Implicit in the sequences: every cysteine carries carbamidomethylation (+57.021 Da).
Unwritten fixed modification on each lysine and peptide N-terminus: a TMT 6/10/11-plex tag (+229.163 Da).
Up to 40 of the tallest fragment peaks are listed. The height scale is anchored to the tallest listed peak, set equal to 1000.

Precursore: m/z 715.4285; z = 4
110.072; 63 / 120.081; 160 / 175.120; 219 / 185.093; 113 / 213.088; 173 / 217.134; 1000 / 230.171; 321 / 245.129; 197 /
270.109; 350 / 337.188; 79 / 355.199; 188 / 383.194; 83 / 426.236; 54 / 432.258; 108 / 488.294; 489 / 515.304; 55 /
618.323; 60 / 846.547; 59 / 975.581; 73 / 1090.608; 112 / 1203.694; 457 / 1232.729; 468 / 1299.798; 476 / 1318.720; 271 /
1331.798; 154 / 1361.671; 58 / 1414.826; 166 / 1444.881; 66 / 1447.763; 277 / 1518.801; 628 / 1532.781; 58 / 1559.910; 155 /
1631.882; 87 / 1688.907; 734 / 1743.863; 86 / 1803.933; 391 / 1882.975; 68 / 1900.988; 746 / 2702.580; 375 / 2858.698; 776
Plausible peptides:
  SATKVTADVIN(deam)AAEKLQVVGR | 0.90
Mods: deamidation on N11
Chemical formula: C117[13C]12H223N30[15N]3O38
Theoretical neutral mass: 2857.6845 Da
Mass error: +0.1 ppm
Backbone bonds with an ion: 6 of 20
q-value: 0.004
Protein: D-3-phosphoglycerate dehydrogenase (PHGDH, O43175)
Precursor neutral mass: 2857.685 Da
Ion assignments: 175.120 y1 | 230.171 whole tag | 846.547 b4 | 1232.729 b8 | 1299.798 y10 | 1331.798 b9 | 1414.826 y11 | 1444.881 b10 | 1559.910 b11 | 2858.698 prec

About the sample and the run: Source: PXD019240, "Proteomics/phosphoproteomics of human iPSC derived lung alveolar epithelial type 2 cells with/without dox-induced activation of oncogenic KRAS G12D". Organism of origin: Homo sapiens. Conditions of this sample: strain: iPSC line with NKX2-1 GFP and SFTPC tdTomato reporters; material: iPSC-derived alveolar epithelial type 2 cells; genotype: doxycycline-inducible KRAS G12D in AAVS1; extract: whole proteome; tmt mix: doxycycline vs vehicle. Proteolysis: trypsin. Instrument = Q Exactive HF-X. Charge deconvolution was applied to those fragments whose charge was readable.